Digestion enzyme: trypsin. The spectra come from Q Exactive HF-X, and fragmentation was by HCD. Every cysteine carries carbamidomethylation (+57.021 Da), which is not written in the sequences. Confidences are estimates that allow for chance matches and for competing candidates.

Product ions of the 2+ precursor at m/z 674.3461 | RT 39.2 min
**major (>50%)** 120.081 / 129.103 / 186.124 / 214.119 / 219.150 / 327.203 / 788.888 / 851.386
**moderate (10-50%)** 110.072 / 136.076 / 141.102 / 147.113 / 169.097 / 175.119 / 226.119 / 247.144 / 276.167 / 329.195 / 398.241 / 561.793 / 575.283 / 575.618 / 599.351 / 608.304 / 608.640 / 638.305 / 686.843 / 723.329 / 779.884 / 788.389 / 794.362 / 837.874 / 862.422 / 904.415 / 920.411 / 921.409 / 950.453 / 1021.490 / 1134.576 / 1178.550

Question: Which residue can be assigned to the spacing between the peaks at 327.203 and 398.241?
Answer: The gap comes to 71.038. The residue that fits is alanine (A), residue mass 71.037.

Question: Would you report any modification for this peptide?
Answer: Negative.

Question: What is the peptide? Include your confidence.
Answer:
1. NVLAVGASTSGDTR - confident, 99%

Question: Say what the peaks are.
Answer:
| m/z | ion |
|---|---|
| 175.119 | y1 |
| 186.124 | a2 |
| 214.119 | b2 |
| 276.167 | y2 |
| 327.203 | b3 |
| 398.241 | b4 |
| 723.329 | y7 |
| 794.362 | y8 |
| 851.386 | y9 |
| 950.453 | y10 |
| 1021.490 | y11 |
| 1134.576 | y12 |

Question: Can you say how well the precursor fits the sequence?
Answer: Error in ppm: -1.0 (calculated m/z 674.3468).

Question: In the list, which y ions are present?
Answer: y1, y2, y7, y8, y9, y10, y11 and y12.